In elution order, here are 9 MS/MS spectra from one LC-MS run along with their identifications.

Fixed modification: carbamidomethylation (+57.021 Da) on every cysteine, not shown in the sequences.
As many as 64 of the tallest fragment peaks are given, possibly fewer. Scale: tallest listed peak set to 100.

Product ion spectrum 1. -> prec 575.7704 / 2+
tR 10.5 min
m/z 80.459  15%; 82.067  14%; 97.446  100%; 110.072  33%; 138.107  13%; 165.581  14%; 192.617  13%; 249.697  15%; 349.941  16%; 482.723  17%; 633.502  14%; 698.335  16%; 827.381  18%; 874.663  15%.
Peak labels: y6 at 698.335, y7 +E at 827.381, y8(2+) +H at 482.723, imm. H at 110.072
Possible peptides:
- SVHESGQNHR 90%
Formula: C45H71N19O17
Calculated mass: 1149.5275 Da
Precursor mass error: -1.1 ppm
Bond coverage: 3 of 9
Observed mass: 1149.526 Da
Order taken from the database: S1-V2, S5-R10

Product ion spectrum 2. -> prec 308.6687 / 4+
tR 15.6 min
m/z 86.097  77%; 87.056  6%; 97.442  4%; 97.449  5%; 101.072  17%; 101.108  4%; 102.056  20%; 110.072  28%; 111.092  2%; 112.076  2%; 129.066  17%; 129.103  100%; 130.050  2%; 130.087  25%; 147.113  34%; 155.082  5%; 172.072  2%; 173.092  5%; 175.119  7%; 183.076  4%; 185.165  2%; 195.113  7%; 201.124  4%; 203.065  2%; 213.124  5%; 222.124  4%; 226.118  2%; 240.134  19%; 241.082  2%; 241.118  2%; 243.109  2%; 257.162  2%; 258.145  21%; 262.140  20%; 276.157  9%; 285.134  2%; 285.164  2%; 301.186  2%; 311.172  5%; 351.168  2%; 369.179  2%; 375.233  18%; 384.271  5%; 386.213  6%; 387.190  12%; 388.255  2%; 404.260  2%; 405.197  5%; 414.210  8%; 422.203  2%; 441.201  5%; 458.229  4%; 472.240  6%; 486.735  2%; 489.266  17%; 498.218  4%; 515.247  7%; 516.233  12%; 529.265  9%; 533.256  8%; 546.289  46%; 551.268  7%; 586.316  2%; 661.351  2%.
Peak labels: y1 +K at 147.113, y2 +E at 276.157, y3 +E at 405.197, y4 +Q at 533.256, y5 +K at 661.351, y1-H2O at 129.103, y1-NH3 at 130.087, y2-H2O at 258.145, y3-H2O at 387.190, y4-H2O at 515.247, y4-NH3 at 516.233, y8-H2O(2+) at 486.735, y9-NH3(2+) at 551.268, b4-NH3(2+) at 213.124, imm. L/I at 86.097, imm. Q at 101.072, imm. K at 101.108, imm. E at 102.056
Possible peptides:
- LKEAEKQEEK 99%
Formula: C52H90N14O20
Calculated mass: 1230.6456 Da
Precursor mass error: +0.1 ppm
Bond coverage: 5 of 9
Observed mass: 1230.646 Da
Order taken from the database: L1-E5

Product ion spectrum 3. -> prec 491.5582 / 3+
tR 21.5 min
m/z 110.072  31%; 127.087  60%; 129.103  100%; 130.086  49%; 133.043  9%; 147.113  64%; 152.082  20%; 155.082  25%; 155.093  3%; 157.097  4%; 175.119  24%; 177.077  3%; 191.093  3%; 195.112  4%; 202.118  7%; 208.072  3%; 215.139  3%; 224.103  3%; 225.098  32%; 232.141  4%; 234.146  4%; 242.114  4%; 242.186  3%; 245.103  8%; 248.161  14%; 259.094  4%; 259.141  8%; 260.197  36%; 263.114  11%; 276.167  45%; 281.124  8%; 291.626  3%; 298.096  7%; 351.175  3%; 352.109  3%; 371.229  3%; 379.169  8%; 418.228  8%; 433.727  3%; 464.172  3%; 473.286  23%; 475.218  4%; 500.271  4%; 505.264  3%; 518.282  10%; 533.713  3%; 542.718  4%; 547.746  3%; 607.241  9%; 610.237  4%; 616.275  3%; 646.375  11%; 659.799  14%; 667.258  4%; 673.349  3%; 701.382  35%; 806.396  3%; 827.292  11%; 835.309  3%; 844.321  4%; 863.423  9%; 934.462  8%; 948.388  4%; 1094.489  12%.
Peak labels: y1 +K at 147.113, y2 +I at 260.197, y4 +EE at 518.282, y5 +K at 646.375, y6 +C at 806.396, y7 +G at 863.423, y8 +A at 934.462, y9 +C at 1094.489, y9(2+) at 547.746, y10(2+) +H at 616.275, y11(2+) +S at 659.799, b2 +GP at 155.082, b3 +S at 242.114, b4 +H at 379.169, b6 +CA at 610.237, b7 +G at 667.258, b8 +C at 827.292, b10(2+) +KE at 542.718, b11(2+) +E at 607.241, y1-H2O at 129.103, y1-NH3 at 130.086, y2-H2O at 242.186, y3-H2O at 371.229, y4-H2O at 500.271, b3-H2O at 224.103, b10-H2O(2+) at 533.713, a2 at 127.087, a4 at 351.175, int(SH) at 225.098, int(EE) at 259.094, int(HC) at 298.096, imm. H at 110.072, imm. C(cam) at 133.043
Possible peptides:
- GPSHCAGCKEEIK 99%
Formula: C59H97N19O21S2
Calculated mass: 1471.6548 Da
Precursor mass error: -1.4 ppm
Bond coverage: 11 of 12
Observed mass: 1471.653 Da
Order taken from the database: G1-P2

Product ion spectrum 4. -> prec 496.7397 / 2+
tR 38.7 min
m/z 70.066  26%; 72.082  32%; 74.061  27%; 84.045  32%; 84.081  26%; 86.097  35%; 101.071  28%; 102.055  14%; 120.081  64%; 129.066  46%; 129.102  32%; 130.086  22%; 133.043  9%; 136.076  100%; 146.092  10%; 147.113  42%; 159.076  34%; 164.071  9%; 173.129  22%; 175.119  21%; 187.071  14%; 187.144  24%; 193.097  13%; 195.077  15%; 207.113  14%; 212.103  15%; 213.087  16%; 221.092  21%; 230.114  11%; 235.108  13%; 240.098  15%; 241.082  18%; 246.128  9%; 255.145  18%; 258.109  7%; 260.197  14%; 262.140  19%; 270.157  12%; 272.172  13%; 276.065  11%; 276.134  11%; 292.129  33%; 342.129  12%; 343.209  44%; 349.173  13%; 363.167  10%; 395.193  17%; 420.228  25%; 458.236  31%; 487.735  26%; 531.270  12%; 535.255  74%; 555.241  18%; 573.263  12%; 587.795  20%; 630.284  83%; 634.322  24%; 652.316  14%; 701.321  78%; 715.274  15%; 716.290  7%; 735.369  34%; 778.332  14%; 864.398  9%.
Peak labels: y1 +K at 147.113, y2 +L at 260.197, y3 +C at 420.228, y4 +D at 535.255, y5 +V at 634.322, y6 +T at 735.369, b2 +QE at 258.109, y1-H2O at 129.102, y1-NH3 at 130.086, b2-H2O at 240.098, b2-NH3 at 241.082, b3-NH3 at 342.129, b5-H2O at 555.241, b6-H2O at 715.274, a1 at 101.071, a2 at 230.114, precursor-H2O(2+) at 487.735, imm. V at 72.082, imm. T at 74.061, imm. E-H2O at 84.045, imm. K-NH3 at 84.081, imm. L/I at 86.097, imm. E at 102.055, imm. C(cam) at 133.043
Possible peptides:
- QETVDCLK 99%
Formula: C40H69N11O16S
Calculated mass: 991.4644 Da
Precursor mass error: +0.4 ppm
Bond coverage: 6 of 7
Observed mass: 991.465 Da
Order taken from the database: Q1-E2

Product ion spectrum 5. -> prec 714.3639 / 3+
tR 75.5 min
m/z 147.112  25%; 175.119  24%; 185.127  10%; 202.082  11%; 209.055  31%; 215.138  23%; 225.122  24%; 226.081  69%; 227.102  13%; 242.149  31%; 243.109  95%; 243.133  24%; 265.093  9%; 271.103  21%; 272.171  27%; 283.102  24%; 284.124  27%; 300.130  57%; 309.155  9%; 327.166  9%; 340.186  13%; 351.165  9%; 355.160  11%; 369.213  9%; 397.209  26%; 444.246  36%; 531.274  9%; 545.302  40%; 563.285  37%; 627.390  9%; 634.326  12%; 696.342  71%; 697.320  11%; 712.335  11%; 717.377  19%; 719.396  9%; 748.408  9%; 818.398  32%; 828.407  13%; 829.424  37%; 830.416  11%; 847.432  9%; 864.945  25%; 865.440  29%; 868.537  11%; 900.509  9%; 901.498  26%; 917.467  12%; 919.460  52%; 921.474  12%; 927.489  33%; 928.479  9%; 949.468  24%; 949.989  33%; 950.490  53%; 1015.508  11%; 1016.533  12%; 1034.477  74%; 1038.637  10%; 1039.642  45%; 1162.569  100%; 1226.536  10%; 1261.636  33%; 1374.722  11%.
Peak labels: y1 +R at 175.119, y2 +P at 272.171, y5 +TTA at 545.302, y8 +GTD at 818.398, y9 +T at 919.460, y10 +D at 1034.477, y11 +K at 1162.569, y12 +V at 1261.636, y13 +L at 1374.722, y16(2+) +GPE at 829.424, y17(2+) +A at 864.945, y18(2+) +L at 921.474, y19(2+) +G at 949.989, b2 +NQ at 243.109, b3 +G at 300.130, b2-NH3 at 226.081, b3-NH3 at 283.102, int(LA) at 185.127, int(EL-CO) at 215.138, int(EL-H2O) at 225.122, int(PE) at 227.102, int(GLA) at 242.149, int(EL) at 243.133, int(GPE) at 284.124, int(PEL) at 340.186, int(AGPE) at 355.160, int(GPEL) at 397.209, int(VKDT) at 444.246, y17(2+)+i at 865.440, y19(2+)+i at 950.490
Possible peptides:
- NQGLAGPELVKDTGTDTTAPR 99%
Formula: C89H149N27O34
Calculated mass: 2140.0760 Da
Precursor mass error: -2.9 ppm
Bond coverage: 13 of 20
Observed mass: 2140.070 Da
Order taken from the database: N1-Q2, G6-E8, G14-D16, T17-A19

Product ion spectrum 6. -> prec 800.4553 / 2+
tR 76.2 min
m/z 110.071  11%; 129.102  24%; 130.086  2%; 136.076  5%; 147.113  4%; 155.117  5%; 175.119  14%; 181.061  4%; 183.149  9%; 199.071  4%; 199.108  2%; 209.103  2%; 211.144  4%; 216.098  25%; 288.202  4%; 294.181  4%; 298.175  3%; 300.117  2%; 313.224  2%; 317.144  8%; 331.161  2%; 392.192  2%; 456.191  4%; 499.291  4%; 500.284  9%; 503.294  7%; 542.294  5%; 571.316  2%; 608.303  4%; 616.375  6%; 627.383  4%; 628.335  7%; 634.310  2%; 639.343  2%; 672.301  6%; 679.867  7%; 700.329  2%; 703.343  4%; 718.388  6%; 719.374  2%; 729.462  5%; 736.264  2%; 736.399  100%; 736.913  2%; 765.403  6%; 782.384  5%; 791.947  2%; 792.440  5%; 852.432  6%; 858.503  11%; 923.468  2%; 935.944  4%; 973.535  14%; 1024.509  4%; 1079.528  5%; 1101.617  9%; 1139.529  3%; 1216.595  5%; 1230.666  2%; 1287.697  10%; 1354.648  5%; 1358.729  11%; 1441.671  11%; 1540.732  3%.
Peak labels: y1 +R at 175.119, y2 +I at 288.202, y4 +SQ at 503.294, y5 +L at 616.375, y6 +L at 729.462, y7 +E at 858.503, y8 +D at 973.535, y9 +K at 1101.617, y10 +E at 1230.666, y11 +G at 1287.697, y12 +A at 1358.729, y12(2+) at 679.867, b3 +KLA at 313.224, b5 +GE at 499.291, b6 +K at 627.383, precursor-NH3(2+) at 791.947, int(SQ) at 216.098
Possible peptides:
- KLAGEKDELLSQIR 99%
Formula: C69H122N20O23
Calculated mass: 1598.8992 Da
Precursor mass error: -2.0 ppm
Bond coverage: 11 of 13
Observed mass: 1598.896 Da
Order taken from the database: K1-L2, S11-Q12

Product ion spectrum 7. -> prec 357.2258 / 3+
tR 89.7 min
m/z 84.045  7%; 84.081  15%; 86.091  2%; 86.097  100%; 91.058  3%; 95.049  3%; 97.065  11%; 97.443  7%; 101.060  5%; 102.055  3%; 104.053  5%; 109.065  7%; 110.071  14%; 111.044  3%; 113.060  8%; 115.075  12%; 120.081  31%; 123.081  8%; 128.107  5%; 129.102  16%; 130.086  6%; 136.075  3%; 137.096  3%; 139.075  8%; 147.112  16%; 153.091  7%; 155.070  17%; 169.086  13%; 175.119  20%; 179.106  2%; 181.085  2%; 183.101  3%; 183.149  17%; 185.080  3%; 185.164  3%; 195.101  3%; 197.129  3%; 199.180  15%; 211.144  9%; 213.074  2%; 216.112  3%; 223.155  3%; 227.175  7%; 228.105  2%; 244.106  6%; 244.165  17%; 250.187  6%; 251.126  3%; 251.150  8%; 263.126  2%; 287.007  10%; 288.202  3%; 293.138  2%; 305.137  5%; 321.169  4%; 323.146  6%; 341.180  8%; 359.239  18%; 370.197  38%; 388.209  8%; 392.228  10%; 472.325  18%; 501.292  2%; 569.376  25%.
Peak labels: y1 +R at 175.119, y3 +LA at 359.239, y4 +L at 472.325, y5 +P at 569.376, b2 +HI at 251.150, b3 +H at 388.209, b4 +I at 501.292, b3-H2O at 370.197, a2 at 223.155, int(IP-CO) at 183.149, int(LL-CO) at 199.180, int(IP) at 211.144, int(LL) at 227.175, imm. L/I at 86.097, imm. H at 110.071
Possible peptides:
- HIHIPLLAR 85%
- TRRSPALLR 10%
Formula: C50H84N16O10
Calculated mass: 1068.6556 Da
Precursor mass error: -0.1 ppm
Bond coverage: 6 of 8
Observed mass: 1068.656 Da
Order taken from the database: H1-I2, L7-A8

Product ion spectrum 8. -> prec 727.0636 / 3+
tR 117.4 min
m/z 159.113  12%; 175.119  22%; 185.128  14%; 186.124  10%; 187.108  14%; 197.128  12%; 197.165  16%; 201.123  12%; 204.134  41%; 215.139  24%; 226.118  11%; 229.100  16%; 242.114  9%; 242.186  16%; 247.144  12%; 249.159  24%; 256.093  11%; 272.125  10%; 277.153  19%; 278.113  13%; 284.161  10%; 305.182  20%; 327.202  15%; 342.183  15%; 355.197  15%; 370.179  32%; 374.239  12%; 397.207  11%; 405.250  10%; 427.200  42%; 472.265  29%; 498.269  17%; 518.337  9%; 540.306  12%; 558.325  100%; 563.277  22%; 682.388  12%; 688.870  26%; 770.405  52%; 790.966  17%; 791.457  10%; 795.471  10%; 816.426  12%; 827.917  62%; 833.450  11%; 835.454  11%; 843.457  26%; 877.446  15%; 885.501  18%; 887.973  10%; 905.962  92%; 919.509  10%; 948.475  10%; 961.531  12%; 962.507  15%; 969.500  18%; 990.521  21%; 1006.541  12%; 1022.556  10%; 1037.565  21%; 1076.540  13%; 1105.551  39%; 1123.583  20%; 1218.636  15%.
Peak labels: y2 +GK at 204.134, y3(2+) +I at 159.113, y4 +G at 374.239, y6 +PS at 558.325, y9 +DGL at 843.457, y10 +F at 990.521, y11 +D at 1105.551, y12 +L at 1218.636, y17(2+) at 887.973, y18(2+) +Y at 969.500, b2 +KL at 242.186, b3 +Y at 405.250, b4 +L at 518.337, b7 +NSN at 833.450, y2-H2O at 186.124, y2-NH3 at 187.108, y7-H2O(2+) at 327.202, b7-NH3 at 816.426, int(PSG) at 242.114, int(GLPS) at 355.197
Possible peptides:
- KLYLNSNKLDFDGLPSGIGK 99%
Formula: C99H159N25O30
Calculated mass: 2178.1685 Da
Precursor mass error: +0.2 ppm
Bond coverage: 12 of 19
Observed mass: 2178.169 Da
Order taken from the database: K1-L2, N5-N7, D12-L14, P15-S16, G19-K20

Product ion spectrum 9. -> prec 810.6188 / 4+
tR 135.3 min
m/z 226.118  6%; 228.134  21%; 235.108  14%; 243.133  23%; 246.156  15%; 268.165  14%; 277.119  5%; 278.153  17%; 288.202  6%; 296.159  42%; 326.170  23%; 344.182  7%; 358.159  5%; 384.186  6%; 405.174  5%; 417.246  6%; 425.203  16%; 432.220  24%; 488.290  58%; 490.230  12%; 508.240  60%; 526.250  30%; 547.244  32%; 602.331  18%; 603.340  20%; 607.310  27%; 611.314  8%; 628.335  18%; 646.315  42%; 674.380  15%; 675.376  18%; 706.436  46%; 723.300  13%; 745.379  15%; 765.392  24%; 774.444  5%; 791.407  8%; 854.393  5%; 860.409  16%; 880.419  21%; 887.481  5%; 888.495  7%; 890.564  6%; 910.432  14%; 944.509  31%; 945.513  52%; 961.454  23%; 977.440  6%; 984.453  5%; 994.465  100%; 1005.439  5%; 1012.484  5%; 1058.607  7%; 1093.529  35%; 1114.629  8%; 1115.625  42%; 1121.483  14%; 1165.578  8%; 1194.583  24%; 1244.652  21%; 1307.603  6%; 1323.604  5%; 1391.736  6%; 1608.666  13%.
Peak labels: y2 +AR at 246.156, y4 +GE at 432.220, y5 +D at 547.244, y6 +V at 646.315, y7 +V at 745.379, y8 +D at 860.409, y9 +T at 961.454, y10 +C at 1121.483, y14 at 1608.666, b2 +YA at 235.108, b6 at 723.300
Possible peptides:
- YALDEMPTTLPQGTINMNQCTDVVDGEAR 90%
Formula: C134H215N37O50S3
Calculated mass: 3238.4581 Da
Precursor mass error: -3.7 ppm
Bond coverage: 11 of 28
Observed mass: 3238.446 Da
Order taken from the database: Y1-A2, L3-M6, P7-I15, N16-Q19, G26-E27, A28-R29

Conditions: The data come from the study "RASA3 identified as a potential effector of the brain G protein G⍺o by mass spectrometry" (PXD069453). Sample origin: Mus musculus. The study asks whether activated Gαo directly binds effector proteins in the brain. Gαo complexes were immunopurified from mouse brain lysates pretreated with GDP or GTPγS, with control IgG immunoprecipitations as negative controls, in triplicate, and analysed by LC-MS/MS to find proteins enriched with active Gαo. Recorded for this sample: material: whole brain lysate immunoprecipitate; treatment: control IgG IP; extract: gel plug in-gel tryptic digest. Protein digestion was performed with trypsin. The instrument in this experiment was Q Exactive Plus; ions were fragmented by HCD.